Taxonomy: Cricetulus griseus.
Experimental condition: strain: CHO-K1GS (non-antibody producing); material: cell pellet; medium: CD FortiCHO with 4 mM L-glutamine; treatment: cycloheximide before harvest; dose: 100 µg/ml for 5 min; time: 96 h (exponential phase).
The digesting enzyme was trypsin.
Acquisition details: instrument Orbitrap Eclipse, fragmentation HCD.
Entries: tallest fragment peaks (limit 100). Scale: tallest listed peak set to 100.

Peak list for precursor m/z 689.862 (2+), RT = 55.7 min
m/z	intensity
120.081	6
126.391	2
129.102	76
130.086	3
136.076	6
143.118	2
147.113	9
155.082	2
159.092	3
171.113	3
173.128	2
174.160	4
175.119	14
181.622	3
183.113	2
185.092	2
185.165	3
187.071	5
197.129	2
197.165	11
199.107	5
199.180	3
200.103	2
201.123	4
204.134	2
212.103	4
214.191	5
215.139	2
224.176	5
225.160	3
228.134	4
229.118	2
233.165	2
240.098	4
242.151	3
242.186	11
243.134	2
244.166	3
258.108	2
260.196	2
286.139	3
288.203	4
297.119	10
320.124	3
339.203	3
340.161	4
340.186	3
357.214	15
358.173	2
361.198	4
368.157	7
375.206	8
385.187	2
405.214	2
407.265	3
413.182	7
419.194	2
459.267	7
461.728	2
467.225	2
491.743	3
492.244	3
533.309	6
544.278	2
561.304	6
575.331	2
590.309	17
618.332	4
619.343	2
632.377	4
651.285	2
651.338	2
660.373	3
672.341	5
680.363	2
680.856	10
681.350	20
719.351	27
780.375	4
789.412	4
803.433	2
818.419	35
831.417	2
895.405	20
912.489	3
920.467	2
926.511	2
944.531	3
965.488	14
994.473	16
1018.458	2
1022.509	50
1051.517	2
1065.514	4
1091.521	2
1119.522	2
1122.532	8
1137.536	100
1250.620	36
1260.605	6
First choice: KIDGFVEMGNIR
Certainty: 99%
Mods: none; Monoisotopic mass: 1377.7075 Da; Intensity explained: 57%; Backbone bonds with an ion: 10 of 11; Measured neutral mass: 1377.709 Da; Order taken from the database: G9-N10
Assigned peaks: 120.081 imm. F, 175.119 y1, 201.123 int. ID-CO, 214.191 a2, 224.176 b2-H2O, 225.160 b2-NH3, 228.134 int. NI, 229.118 int. ID, 242.186 b2, 286.139 int. IDG, 288.203 y2, 320.124 int. DGF, 339.203 b3-H2O, 340.186 b3-NH3, 357.214 b3, 419.194 int. DGFV, 459.267 y4, 533.309 a5, 544.278 b5-NH3, 561.304 b5, 590.309 y5, 632.377 a6, 660.373 b6, 680.856 precursor-H2O++, 681.350 precursor-NH3++, 719.351 y6, 789.412 b7, 818.419 y7, 965.488 y8, 1022.509 y9, 1091.521 b10, 1119.522 y10-H2O, 1137.536 y10, 1250.620 y11